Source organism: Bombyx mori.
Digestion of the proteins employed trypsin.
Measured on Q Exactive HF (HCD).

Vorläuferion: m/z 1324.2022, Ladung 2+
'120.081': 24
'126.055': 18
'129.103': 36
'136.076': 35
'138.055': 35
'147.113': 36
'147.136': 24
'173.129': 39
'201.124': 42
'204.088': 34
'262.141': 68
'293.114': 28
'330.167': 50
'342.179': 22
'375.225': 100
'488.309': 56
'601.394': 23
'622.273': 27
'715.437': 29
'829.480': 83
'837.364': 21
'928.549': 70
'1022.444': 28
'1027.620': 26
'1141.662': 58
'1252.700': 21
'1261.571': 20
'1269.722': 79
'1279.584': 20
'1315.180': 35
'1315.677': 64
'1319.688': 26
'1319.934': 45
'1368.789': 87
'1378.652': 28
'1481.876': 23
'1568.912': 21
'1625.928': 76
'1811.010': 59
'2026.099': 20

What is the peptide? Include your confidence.
SLEYESQGQGSIVQNVVNNLIIDK
ID confidence: 99%

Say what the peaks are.
147.11 y1, 262.14 y2, 375.23 y3, 488.31 y4, 601.39 y5, 715.44 y6, 829.48 y7, 928.55 y8, 1027.62 y9, 1141.66 y10, 1269.72 y11, 1368.79 y12, 1481.88 y13, 1568.91 y14, 1625.93 y15, 1811.01 y17, 2026.10 y19, 201.12 b2, 330.17 b3, 622.27 b5, 837.36 b7, 1022.44 b9, 1279.58 b12, 1378.65 b13, 129.10 y1-H2O, 1252.70 y11-NH3, 1261.57 b12-H2O, 173.13 a2, 1315.18 precursor-H2O 2+, 1315.68 precursor-NH3 2+, 293.11 int(EY), 342.18 int(VQN), 136.08 immonium Y

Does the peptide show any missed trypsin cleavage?
None.

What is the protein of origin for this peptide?
Low molecular mass lipoprotein PBMHP-12 (P09335), residues 53 to 76 (not unique: other genes encoding it, 1).

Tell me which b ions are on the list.
b2, b3, b5, b7, b9, b12 and b13.

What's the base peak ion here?
m/z 375.225: y3, the last 3 residues (IDK), charge 1+.